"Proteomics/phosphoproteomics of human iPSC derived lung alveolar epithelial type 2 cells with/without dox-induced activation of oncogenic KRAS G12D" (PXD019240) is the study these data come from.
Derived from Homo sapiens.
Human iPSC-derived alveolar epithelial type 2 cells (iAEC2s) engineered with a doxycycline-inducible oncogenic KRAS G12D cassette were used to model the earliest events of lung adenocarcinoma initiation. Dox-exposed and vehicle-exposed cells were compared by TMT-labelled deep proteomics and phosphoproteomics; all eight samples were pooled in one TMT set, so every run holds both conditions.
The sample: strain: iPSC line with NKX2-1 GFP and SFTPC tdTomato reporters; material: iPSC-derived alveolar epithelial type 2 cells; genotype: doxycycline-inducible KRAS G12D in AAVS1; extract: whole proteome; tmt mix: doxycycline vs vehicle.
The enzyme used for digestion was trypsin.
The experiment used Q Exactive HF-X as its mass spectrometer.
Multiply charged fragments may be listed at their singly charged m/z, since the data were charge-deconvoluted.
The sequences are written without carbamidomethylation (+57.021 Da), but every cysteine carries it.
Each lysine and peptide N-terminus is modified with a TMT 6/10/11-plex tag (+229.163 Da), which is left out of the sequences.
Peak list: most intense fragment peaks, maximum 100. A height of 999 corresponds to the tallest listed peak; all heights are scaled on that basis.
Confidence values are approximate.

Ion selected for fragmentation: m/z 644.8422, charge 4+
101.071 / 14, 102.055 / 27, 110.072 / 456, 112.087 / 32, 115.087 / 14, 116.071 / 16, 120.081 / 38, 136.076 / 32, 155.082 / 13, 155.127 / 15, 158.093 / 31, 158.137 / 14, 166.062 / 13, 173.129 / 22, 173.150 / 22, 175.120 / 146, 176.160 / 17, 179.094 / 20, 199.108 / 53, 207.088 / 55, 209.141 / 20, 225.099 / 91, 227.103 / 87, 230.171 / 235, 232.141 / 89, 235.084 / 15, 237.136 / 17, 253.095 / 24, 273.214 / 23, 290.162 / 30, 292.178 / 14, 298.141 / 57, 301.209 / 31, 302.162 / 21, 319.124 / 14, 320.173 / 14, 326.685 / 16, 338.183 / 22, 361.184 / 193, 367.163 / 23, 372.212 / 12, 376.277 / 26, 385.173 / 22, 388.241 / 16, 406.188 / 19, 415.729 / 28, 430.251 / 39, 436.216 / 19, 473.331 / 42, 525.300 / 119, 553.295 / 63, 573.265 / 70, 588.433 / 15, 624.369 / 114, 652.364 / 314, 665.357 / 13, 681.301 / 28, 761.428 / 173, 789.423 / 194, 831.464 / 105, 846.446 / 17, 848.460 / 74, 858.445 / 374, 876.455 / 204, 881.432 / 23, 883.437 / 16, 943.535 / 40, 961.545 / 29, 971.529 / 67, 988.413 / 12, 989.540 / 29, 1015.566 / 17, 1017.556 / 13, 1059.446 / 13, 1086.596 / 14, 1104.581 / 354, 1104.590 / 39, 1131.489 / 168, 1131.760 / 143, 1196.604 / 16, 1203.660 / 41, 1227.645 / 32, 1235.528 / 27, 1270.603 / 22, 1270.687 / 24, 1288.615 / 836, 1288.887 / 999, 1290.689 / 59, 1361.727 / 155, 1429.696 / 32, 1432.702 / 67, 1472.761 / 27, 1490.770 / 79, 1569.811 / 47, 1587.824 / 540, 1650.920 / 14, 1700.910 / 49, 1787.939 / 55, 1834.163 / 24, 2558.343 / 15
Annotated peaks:
175.120	y1
232.141	y2
361.184	y3
573.265	y5
1017.556	y7
1104.581	y8
1203.660	y9
1290.689	y10
1361.727	y11
1490.770	y12
1587.824	y13
1700.910	y14
1787.939	y15
553.295	b3
652.364	b4
326.685	b4^2
789.423	b5
876.455	b6
989.540	b7
1086.596	b8
158.093	y1-NH3
1569.811	y13-H2O
858.445	b6-H2O
971.529	b7-H2O
388.241	a2
525.300	a3
624.369	a4
761.428	a5
848.460	a6
961.545	a7
199.108	int(PE-CO)
207.088	int(HS-H2O)
209.141	int(HV-CO)
225.099	int(HS)
227.103	int(PE)
237.136	int(HV)
298.141	int(PEA)
320.173	int(HSL-H2O)
338.183	int(HSL)
385.173	int(PEAS)
102.055	imm E
110.072	imm H
112.087	imm R-NH3
230.171	tag ion
Call: GEHVHSLPEASVSSKPDEGR (99%)
Mods: only the fixed ones
Elemental formula: C104[13C]8H180N30[15N]2O37
Monoisotopic mass: 2575.3396 Da
Intensity explained: 59%
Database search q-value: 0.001
Protein: OTU domain-containing protein 4 (OTUD4, Q01804)
Location: 917-936
Stretches of unproven order: G1-H3, S14-K15, P16-D17